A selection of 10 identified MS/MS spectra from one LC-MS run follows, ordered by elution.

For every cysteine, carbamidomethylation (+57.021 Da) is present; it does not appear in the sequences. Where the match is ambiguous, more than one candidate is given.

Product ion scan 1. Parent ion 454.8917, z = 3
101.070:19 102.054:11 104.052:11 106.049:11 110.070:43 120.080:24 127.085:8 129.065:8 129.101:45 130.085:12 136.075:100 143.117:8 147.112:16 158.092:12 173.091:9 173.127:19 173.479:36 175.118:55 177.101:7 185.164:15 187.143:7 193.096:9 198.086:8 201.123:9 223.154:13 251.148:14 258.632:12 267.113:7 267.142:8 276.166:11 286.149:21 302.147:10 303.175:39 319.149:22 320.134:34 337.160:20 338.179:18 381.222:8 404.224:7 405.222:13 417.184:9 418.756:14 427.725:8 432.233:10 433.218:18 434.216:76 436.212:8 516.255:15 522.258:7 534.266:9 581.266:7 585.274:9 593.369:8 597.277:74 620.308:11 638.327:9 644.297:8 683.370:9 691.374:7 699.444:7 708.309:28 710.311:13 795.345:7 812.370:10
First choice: QAHLTSQYMQR
How sure: 0.99
Precursor error: +1.7 ppm | Protein: Polyadenylate-binding protein (ROHU_012745, A0A498LAI7) | Location: 375-385
Peak labels:
175.12	y1
303.18	y2
434.22	y3
597.28	y4
812.37	y6
337.16	b3
638.33	b6
158.09	y1-NH3
286.15	y2-NH3
417.18	y3-NH3
708.31	y5-NH3
795.35	y6-NH3
319.15	b3-H2O
320.13	b3-NH3
432.23	b4-H2O
433.22	b4-NH3
534.27	b5-NH3
267.14	b5-H2O++
620.31	b6-H2O
101.07	a1
223.15	HL-CO internal
251.15	HL internal
104.05	imm. M
110.07	imm. H
136.08	imm. Y

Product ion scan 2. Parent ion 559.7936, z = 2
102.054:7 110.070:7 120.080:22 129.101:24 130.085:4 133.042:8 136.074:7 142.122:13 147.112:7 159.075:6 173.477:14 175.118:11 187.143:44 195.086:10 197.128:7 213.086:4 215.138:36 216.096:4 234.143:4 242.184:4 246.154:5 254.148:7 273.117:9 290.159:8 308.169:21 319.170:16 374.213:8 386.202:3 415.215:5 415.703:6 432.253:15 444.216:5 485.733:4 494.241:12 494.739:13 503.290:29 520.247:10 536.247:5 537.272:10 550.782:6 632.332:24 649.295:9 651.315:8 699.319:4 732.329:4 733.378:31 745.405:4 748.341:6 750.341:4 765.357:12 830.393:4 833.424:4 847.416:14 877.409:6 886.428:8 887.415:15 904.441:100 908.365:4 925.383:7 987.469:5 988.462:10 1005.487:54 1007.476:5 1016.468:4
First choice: ITGNTEALSGR
How sure: 0.99
Precursor error: -0.1 ppm | Protein: Alpha-parvin (ROHU_010907, A0A498LYT4) | Location: 204-214
Peak labels:
175.12	y1
319.17	y3
432.25	y4
503.29	y5
632.33	y6
733.38	y7
847.42	y8
904.44	y9
1005.49	y10
215.14	b2
386.20	b4
830.39	y8-NH3
415.70	y8-NH3++
886.43	y9-H2O
887.42	y9-NH3
444.22	y9-NH3++
987.47	y10-H2O
988.46	y10-NH3
494.24	y10-H2O++
494.74	y10-NH3++
197.13	b2-H2O
254.15	b3-H2O
187.14	a2
550.78	precursor-H2O++
159.08	TG internal
216.10	NT internal
273.12	TGN internal
415.22	TEAL internal
102.05	imm. E

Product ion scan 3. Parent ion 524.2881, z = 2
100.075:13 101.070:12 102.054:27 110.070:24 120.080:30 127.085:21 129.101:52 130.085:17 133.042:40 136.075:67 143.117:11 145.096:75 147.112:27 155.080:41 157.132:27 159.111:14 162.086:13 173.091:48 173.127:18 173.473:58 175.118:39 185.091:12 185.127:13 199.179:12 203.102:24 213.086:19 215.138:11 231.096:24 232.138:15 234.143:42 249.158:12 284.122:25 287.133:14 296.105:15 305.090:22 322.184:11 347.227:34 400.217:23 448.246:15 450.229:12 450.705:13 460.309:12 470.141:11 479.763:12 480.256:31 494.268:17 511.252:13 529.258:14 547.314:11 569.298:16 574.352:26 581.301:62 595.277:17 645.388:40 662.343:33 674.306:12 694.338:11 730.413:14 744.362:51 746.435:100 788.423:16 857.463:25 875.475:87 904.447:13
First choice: ATETANIISK
How sure: 0.99
Precursor error: +0.8 ppm
Peak labels:
147.11	y1
234.14	y2
347.23	y3
460.31	y4
574.35	y5
645.39	y6
746.44	y7
875.48	y8
173.09	b2
129.10	y1-H2O
130.09	y1-NH3
857.46	y8-H2O
479.76	y9-H2O++
480.26	y9-NH3++
155.08	b2-H2O
284.12	b3-H2O
145.10	a2
287.13	TAN internal
400.22	TANI internal
102.05	imm. E
Further peaks fit a co-eluting peptide: SGCYSYVGR/2 at m/z 524.73, with y1 175.12, y2 232.14, b3 305.09, y4 494.27, y5 581.30, y6 744.36

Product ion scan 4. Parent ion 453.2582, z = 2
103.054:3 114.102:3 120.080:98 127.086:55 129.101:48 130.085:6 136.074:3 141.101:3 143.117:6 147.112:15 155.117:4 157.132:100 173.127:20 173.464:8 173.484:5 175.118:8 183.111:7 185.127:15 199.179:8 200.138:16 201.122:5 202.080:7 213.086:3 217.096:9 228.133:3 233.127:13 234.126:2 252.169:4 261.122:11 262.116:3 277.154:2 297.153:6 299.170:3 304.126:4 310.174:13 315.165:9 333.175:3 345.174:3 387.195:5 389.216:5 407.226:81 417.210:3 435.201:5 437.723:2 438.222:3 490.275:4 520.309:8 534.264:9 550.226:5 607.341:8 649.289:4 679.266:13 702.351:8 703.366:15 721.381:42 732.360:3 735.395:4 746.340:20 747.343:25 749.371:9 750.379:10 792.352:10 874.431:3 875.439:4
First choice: AINSLPYK
How sure: 0.99
Precursor error: +0.0 ppm
Peak labels:
147.11	y1
310.17	y2
407.23	y3
520.31	y4
607.34	y5
721.38	y6
185.13	b2
299.17	b3
129.10	y1-H2O
130.09	y1-NH3
389.22	y3-H2O
703.37	y6-H2O
157.13	a2
297.15	INS-H2O internal
315.17	INS internal
136.07	imm. Y

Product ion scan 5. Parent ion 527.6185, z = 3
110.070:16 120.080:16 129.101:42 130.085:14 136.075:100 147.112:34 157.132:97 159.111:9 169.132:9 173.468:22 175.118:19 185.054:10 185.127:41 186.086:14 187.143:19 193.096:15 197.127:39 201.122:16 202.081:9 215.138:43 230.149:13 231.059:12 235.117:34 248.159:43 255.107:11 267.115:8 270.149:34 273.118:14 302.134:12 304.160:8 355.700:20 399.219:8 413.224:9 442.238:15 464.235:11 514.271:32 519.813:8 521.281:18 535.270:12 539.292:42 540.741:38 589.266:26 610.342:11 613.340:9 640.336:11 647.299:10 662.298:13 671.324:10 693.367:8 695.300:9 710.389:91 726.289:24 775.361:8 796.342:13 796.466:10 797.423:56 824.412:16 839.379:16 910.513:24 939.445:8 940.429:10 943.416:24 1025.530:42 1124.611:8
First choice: AIANSVDISPVTTHR
How sure: 0.99
Precursor error: +1.2 ppm | Protein: Drebrin (H4Q32_019127, A0ABQ8LKA8) | Location: 320-334
Peak labels:
175.12	y1
413.22	y3
514.27	y4
613.34	y5
710.39	y6
355.70	y6++
797.42	y7
399.22	y7++
910.51	y8
1025.53	y9
1124.61	y10
185.13	b2
671.32	b7
693.37	y6-NH3
157.13	a2
255.11	ANS-H2O internal
273.12	ANS internal
302.13	SVD internal
110.07	imm. H
Further peaks fit a co-eluting peptide: EIYPHFTCATDTK/3 at m/z 528.25, with y1 147.11, y2 248.16, y4 464.24, y5 535.27, y6 695.30, y7 796.34, y8 943.42

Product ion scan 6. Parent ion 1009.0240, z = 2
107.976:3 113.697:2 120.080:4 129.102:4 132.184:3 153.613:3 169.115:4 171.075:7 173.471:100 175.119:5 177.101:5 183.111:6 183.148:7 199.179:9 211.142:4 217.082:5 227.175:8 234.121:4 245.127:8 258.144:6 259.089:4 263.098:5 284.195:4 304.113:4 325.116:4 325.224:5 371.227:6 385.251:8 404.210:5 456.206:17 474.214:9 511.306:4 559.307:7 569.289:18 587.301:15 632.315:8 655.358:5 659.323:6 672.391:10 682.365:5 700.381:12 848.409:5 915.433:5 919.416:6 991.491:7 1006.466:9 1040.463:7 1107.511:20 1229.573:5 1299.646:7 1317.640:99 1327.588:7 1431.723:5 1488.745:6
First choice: ILSESGLPITSATDLDDAAK
How sure: 0.90
Precursor error: +3.6 ppm | Protein: Succinyl-CoA synthetase beta chain (ROHU_023556, A0A498MPS1) | Location: 264-283
Peak labels:
404.21	y4
632.32	y6
848.41	y8
919.42	y9
1006.47	y10
1107.51	y11
1317.64	y13
659.32	y13++
227.18	b2
587.30	b6
700.38	b7
129.10	y1-H2O
1299.65	y13-H2O
569.29	b6-H2O
682.37	b7-H2O
199.18	a2
559.31	a6
672.39	a7
183.15	LP-CO internal
211.14	LP internal
217.08	SE internal
258.14	SGL internal
304.11	SES internal

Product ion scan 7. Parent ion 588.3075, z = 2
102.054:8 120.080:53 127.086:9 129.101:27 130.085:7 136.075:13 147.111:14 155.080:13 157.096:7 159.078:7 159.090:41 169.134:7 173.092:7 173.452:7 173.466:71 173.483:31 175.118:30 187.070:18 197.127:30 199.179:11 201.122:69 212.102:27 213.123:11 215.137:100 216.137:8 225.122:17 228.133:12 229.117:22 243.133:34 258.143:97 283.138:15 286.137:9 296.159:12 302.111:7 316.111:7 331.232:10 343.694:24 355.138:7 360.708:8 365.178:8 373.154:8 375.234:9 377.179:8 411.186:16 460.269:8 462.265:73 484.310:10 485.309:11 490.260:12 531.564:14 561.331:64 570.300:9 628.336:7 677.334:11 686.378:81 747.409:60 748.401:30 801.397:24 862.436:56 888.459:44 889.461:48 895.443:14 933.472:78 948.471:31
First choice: ELADWVSSLR
How sure: 0.99
Precursor error: +1.9 ppm | Protein: Ferritin (ROHU_014617, A0A498NTA4) | Location: 144-153
Peak labels:
175.12	y1
375.23	y3
462.27	y4
561.33	y5
747.41	y6
862.44	y7
933.47	y8
243.13	b2
225.12	b2-H2O
296.16	b3-H2O
411.19	b4-H2O
102.05	a1
215.14	a2
159.09	imm. W

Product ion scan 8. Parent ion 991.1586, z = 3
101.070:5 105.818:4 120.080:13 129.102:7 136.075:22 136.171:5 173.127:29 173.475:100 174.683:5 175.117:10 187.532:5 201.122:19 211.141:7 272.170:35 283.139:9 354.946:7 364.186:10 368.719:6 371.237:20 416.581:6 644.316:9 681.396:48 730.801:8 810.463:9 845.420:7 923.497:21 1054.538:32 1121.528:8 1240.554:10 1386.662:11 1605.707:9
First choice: TVYLGELNSDHDVVDFIMNQPNVVPR
How sure: 0.90
Precursor error: -0.2 ppm | Protein: UDP-glucose ceramide glucosyltransferase-like 1 (ROHU_017340, A0A498NGH7) | Location: 646-671
Peak labels:
175.12	y1
272.17	y2
371.24	y3
681.40	y6
923.50	y8
1054.54	y9
201.12	b2
364.19	b3
173.13	a2
101.07	imm. Q
120.08	imm. F
136.08	imm. Y

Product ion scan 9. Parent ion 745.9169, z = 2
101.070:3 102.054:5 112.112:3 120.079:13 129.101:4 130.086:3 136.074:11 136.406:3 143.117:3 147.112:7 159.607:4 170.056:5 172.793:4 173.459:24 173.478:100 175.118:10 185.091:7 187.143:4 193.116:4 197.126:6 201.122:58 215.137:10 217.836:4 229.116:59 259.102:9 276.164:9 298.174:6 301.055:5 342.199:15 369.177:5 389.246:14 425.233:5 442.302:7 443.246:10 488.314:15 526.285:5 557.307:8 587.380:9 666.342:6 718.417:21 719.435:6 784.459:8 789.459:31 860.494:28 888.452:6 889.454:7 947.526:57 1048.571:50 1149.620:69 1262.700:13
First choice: DLLTTSAAMVVLTR
How sure: 0.99
Precursor error: +1.2 ppm
Peak labels:
175.12	y1
276.16	y2
389.25	y3
488.31	y4
587.38	y5
718.42	y6
789.46	y7
860.49	y8
947.53	y9
1048.57	y10
1149.62	y11
1262.70	y12
229.12	b2
342.20	b3
443.25	b4
425.23	b4-H2O
526.29	b5-H2O
201.12	a2
187.14	LT-CO internal
197.13	LT-H2O internal
215.14	LT internal

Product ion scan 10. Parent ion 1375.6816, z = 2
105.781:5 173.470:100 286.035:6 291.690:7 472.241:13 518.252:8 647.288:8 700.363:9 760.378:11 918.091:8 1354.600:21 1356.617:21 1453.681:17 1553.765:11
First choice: SAEALLDANDVVVVGFFQDLEGENAK
How sure: 0.90
Precursor error: +1.5 ppm | Protein: Protein disulfide-isomerase (H4Q32_005533, A0ABQ8N100) | Location: 185-210
Peak labels:
518.25	y5
647.29	y6
760.38	y7
1354.60	y12
1453.68	y13
472.24	b5
700.36	b7

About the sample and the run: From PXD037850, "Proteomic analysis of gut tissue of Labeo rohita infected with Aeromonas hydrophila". The sample was sourced from Labeo rohita. The sample: material: intestine tissue; treatment: vehicle (PBS injection); time: 48 hours post infection. The protein sample was treated with trypsin for digestion. Instrument: Orbitrap Fusion (fragmentation by HCD).